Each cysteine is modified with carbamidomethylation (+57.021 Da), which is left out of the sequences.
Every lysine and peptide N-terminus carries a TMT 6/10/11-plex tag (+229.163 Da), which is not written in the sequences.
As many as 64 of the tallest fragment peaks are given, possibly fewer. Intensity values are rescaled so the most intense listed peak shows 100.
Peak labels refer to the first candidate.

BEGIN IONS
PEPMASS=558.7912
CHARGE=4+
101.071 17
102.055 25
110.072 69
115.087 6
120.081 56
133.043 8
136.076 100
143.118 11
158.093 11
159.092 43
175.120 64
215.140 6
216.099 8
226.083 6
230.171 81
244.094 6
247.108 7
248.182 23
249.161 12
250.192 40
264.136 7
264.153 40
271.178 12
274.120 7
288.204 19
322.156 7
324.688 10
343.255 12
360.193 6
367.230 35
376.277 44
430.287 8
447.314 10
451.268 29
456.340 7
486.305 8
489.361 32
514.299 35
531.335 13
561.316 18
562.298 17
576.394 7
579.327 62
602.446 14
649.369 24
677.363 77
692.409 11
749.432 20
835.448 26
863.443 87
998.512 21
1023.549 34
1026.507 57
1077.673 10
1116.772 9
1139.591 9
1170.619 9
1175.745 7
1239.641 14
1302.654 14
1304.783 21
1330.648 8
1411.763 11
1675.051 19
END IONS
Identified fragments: y1 = 175.120 | y2 = 288.204 | y3 = 451.268 | y4 = 579.327 | y5 = 692.409 | y6 = 749.432 | b1 = 367.230 | b2 = 514.299 | b3 = 677.363 | b4 = 863.443 | b5 = 1026.507 | b6 = 1139.591 | y1-NH3 = 158.093 | y2-NH3 = 271.178 | y4-H2O = 561.316 | y4-NH3 = 562.298 | a2 = 486.305 | a3 = 649.369 | a4 = 835.448 | a5 = 998.512 | LT internal = 215.140 | TN internal = 216.099 | NE-H2O internal = 226.083 | NE internal = 244.094 | immonium Q = 101.071 | immonium E = 102.055 | immonium H = 110.072 | immonium F = 120.081 | immonium Y = 136.076 | immonium W = 159.092 | tag ion = 230.171
First choice: HFYWYLTNEGIQYLR [99%]
Modified residues: only the fixed ones | Chemical formula: C105[13C]4H151N24[15N]O26 | Error: -0.4 ppm | Cleavages seen: 12 of 14 | From protein: Small ribosomal subunit protein eS10 (RPS10, P46783) | Residues: 66-80 | Neutral mass: 2231.136 Da | Order taken from the database: T7-E9

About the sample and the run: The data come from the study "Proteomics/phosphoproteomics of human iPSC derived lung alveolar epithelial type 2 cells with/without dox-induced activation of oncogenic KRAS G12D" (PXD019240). Organism(s): Homo sapiens. The sample: strain: iPSC line with NKX2-1 GFP and SFTPC tdTomato reporters; material: iPSC-derived alveolar epithelial type 2 cells; genotype: doxycycline-inducible KRAS G12D in AAVS1; extract: whole proteome; tmt mix: doxycycline vs vehicle. Enzymatic digestion was performed using trypsin. For these measurements the instrument was Q Exactive HF-X. Fragment peaks have been charge-reduced to 1+ wherever their charge could be determined.